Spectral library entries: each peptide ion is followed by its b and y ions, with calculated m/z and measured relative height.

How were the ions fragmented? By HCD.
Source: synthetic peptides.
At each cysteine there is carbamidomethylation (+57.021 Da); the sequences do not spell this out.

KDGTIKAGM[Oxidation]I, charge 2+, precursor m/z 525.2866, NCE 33
132.102	12	y1
244.129	33	b2
279.137	17	y2
301.151	6	b3
336.159	8	y3
386.222	2	b8^2
402.198	5	b4
407.196	9	y4
459.739	18	b9^2
515.282	22	b5
535.291	56	y5
643.377	21	b6
648.375	25	y6
714.414	12	b7
749.423	9	y7
771.436	14	b8
806.444	70	y8
918.471	6	b9
921.471	100	y9

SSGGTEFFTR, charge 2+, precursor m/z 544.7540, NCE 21
175.071	46	b2
175.119	6	y1
232.093	4	b3
276.167	12	y2
289.114	10	b4
390.162	8	b5
400.701	3	y6^2
423.235	20	y3
457.722	12	y8^2
501.238	15	y9^2
519.205	7	b6
570.303	34	y4
666.273	4	b7
699.346	35	y5
800.394	20	y6
813.341	2	b8
857.415	21	y7
914.437	100	y8
1001.469	4	y9

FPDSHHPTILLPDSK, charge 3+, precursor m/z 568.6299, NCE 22
147.113	15	y1
234.145	86	y2
245.128	13	b2
360.155	4	b3
361.156	14	b6^2
446.225	15	y4
460.206	6	b8^2
492.292	44	y9^2
516.749	13	b9^2
559.309	21	y5
560.822	5	y10^2
573.291	26	b10^2
629.833	37	b11^2
672.393	4	y6
672.867	10	y12^2
721.305	32	b6
730.381	52	y13^2
735.872	100	b13^2
778.907	49	y14^2
983.577	6	y9
1145.574	4	b10

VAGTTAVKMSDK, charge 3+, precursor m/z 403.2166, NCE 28
147.113	18	y1
171.113	21	b2
228.134	2	b3
262.140	4	y2
304.657	1	y5^2
349.172	8	y3
354.191	2	y6^2
389.710	6	y7^2
440.234	29	y8^2
480.212	16	y4
490.758	18	y9^2
501.267	14	b6
519.268	83	y10^2
531.268	1	b11^2
554.787	100	y11^2
608.307	26	y5
707.376	26	y6
778.413	30	y7
879.460	21	y8
980.508	3	y9
1037.530	1	y10

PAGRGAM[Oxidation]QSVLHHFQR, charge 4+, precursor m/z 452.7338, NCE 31
169.097	9	b2
175.119	25	y1
255.643	3	b6^2
294.156	76	y4^2
303.178	11	y2
362.686	32	y5^2
393.190	4	b8^2
419.228	14	y6^2
450.246	60	y3
512.278	16	y8^2
528.272	9	y13^3
542.782	4	b11^2
547.279	31	y14^3
570.958	100	y15^3
587.305	79	y4
611.311	5	b12^2
724.364	39	y5
837.448	14	y6
971.473	11	b10
1084.557	13	b11

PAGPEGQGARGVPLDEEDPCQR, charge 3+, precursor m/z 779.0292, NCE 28
169.097	24	b2
175.119	3	y1
226.119	22	b3
280.634	1	y4^2
452.214	7	b5
461.230	2	b10^2
463.208	2	y3
489.741	5	b11^2
509.235	2	b6
539.275	32	b12^2
560.261	100	y4
587.802	5	b13^2
629.772	32	y10^2
637.294	4	b7
644.344	8	b14^2
675.288	7	y5
701.857	18	b15^2
766.379	5	b16^2
785.868	3	y13^2
804.331	9	y6
821.386	2	y14^2
830.900	4	b17^2
849.897	15	y15^2
888.413	53	b18^2
913.926	6	y16^2
933.373	17	y7
942.437	30	y17^2
1006.958	9	y18^2
1048.400	13	y8
1055.484	28	y19^2
1077.544	16	b12
1083.995	80	y20^2
1119.514	45	y21^2
1161.484	3	y9
1258.537	21	y10

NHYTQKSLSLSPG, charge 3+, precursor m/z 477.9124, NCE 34
173.092	100	y2
252.109	26	b2
260.124	9	y3
415.172	8	b3
430.206	4	b7^2
516.220	4	b4
644.279	9	b5
859.406	4	b7

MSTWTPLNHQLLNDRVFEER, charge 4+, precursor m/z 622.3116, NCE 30
175.119	9	y1
219.080	15	b2
304.162	10	y2
320.127	4	b3
418.225	4	y6^2
519.271	3	y12^3
532.760	4	y8^2
557.285	8	y13^3
589.302	5	y9^2
594.980	5	y14^3
627.331	100	y15^3
645.844	8	y10^2
661.013	53	y16^3
679.341	2	y5
709.873	13	y11^2
723.040	10	y17^3
756.722	12	y18^3
778.402	13	y12^2
785.733	15	y19^3
835.424	17	y13^2
891.966	7	y14^2
940.492	67	y15^2
991.016	15	y16^2
1084.056	3	y17^2

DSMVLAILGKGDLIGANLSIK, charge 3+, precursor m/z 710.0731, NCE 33
147.113	11	y1
203.066	12	b2
260.197	8	y2
334.107	48	b3
347.229	14	y3
408.253	4	y8^2
433.175	36	b4
460.313	5	y4
546.259	8	b5
574.356	8	y5
600.818	2	b12^2
614.867	10	y12^2
617.296	19	b6
643.377	33	y13^2
645.393	9	y6
699.919	34	y14^2
702.414	100	y7
730.380	11	b7
756.461	24	y15^2
791.980	49	y16^2
815.499	31	y8
843.464	3	b8
848.522	63	y17^2
898.056	19	y18^2
900.486	2	b9
928.583	7	y9
963.576	5	y19^2
1043.609	5	y10
1100.631	25	y11
1200.629	17	b12
1228.726	3	y12
1285.747	15	y13
1313.713	13	b13
1398.832	6	y14

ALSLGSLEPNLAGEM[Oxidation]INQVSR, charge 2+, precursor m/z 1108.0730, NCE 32
175.119	8	y1
185.128	10	b2
262.151	20	y2
272.160	17	b3
361.219	10	y3
385.245	3	b4
442.266	5	b5
489.278	6	y4
529.298	9	b6
603.321	15	y5
617.316	1	y11^2
642.382	3	b7
716.405	8	y6
722.864	16	y13^2
771.425	7	b8
863.440	8	y7
992.483	4	y8
1049.504	31	y9
1095.604	1	b11
1120.542	24	y10
1233.626	7	y11
1347.669	4	y12
1352.706	1	b14
1444.721	100	y13
1573.764	22	y14
1686.848	7	y15
1773.880	3	y16
1830.901	5	y17

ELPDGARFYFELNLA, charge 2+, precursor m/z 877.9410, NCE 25
203.139	30	y2
243.134	15	b2
317.182	10	y3
430.266	8	y4
598.790	27	b10^2
663.312	21	b11^2
719.854	37	b12^2
756.878	64	y13^2
776.875	100	b13^2
833.417	58	b14^2
869.440	26	y7
1049.505	14	b9
1196.573	25	b10
1325.616	18	b11
1438.700	22	b12
1512.748	18	y13
1552.743	21	b13

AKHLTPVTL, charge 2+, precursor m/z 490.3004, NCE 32
132.102	40	y1
200.139	7	b2
233.150	100	y2
324.695	14	b6^2
337.198	6	b3
374.229	13	b7^2
424.753	10	b8^2
429.271	8	y4
450.282	19	b4
530.318	8	y5
551.330	36	b5
747.451	35	b7
848.499	8	b8